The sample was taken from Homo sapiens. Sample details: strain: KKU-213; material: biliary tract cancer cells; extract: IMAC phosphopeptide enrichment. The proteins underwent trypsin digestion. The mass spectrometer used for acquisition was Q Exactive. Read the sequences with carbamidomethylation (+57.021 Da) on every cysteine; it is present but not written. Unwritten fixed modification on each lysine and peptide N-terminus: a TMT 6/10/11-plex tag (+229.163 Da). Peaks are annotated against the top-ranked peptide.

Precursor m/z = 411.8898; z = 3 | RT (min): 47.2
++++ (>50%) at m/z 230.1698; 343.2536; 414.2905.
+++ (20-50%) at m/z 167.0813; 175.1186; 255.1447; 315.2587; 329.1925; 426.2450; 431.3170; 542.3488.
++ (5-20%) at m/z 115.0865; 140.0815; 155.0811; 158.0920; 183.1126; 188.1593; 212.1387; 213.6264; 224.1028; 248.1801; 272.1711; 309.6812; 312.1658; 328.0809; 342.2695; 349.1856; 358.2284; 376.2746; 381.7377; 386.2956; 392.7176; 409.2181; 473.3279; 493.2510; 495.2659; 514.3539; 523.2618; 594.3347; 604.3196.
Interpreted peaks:
175.12 → y_1
272.17 → y_2
329.19 → y_3
426.25 → y_4
213.63 → y_4++
343.25 → b_1
414.29 → b_2
542.35 → b_3
158.09 → y_1-NH3
255.14 → y_2-NH3
312.17 → y_3-NH3
409.22 → y_4-NH3
495.27 → y_5-H3PO4
594.33 → y_6-H3PO4
315.26 → a_1
386.30 → a_2
514.35 → a_3
155.08 → internal PG
230.17 → cleaved tag
Plausible peptides:
1. IAQVS(+79.97)PGPR: confident
Modified residues: phosphorylation on S5; Protein's organism: Homo sapiens; Precursor neutral mass: 1232.648 Da